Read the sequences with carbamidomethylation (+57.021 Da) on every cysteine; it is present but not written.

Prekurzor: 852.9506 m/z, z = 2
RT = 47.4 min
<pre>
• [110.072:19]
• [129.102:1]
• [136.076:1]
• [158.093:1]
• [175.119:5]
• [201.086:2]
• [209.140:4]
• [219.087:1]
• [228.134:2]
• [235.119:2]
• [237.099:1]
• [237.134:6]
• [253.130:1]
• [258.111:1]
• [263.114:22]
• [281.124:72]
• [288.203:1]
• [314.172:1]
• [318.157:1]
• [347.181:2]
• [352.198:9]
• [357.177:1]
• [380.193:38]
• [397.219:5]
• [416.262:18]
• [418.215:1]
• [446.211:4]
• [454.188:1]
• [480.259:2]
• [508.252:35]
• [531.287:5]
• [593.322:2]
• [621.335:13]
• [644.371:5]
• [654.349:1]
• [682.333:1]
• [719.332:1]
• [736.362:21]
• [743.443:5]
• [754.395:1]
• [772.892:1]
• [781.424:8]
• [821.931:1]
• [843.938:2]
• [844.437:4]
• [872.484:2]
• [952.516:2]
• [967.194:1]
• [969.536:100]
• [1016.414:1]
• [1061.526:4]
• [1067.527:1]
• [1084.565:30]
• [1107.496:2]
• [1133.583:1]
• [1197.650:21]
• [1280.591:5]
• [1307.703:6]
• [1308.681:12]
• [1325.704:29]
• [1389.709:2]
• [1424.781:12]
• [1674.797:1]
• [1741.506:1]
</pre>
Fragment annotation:
* 175.119 = y1 +R
* 288.203 = y2 +L
* 416.262 = y3 +Q
* 531.287 = y4 +D
* 644.371 = y5 +I
* 743.443 = y6 +V
* 872.484 = y7 +E
* 969.536 = y8 +P
* 1084.565 = y9 +D
* 1197.650 = y10 +I
* 1325.704 = y11 +Q
* 1424.781 = y12 +V
* 781.424 = y13(2+) +H
* 281.124 = b2 +[Acetyl]-TH
* 380.193 = b3 +V
* 508.252 = b4 +Q
* 621.335 = b5 +I
* 736.362 = b6 +D
* 1061.526 = b9 +PEV
* 158.093 = y1-NH3
* 952.516 = y8-NH3
* 1067.527 = y9-NH3
* 1307.703 = y11-H2O
* 1308.681 = y11-NH3
* 654.349 = y11-H2O(2+)
* 263.114 = b2-H2O
* 719.332 = b6-NH3
* 253.130 = a2
* 352.198 = a3
* 480.259 = a4
* 843.938 = precursor-H2O(2+)
* 844.437 = precursor-NH3(2+)
* 209.140 = int HV-CO
* 228.134 = int VQ
* 237.134 = int HV
* 357.177 = int QID
* 110.072 = H immonium
Peptide matches:
1. [Acetyl]-THVQIDPEVIDQLR - near certain, 99%
Molecular formula: C74H121N21O25
Precursor mass error: +1.4 ppm
Backbone bonds with an ion: 13 of 13
Source protein: Heparan sulfate glucosamine 3-O-sulfotransferase 2 (HS3ST2, Q9Y278)
Residues: 333-346
Protein's organism: Homo sapiens
Observed mass: 1703.887 Da

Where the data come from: This sample is of Homo sapiens origin. The sample was digested using trypsin. Fragmentation: HCD.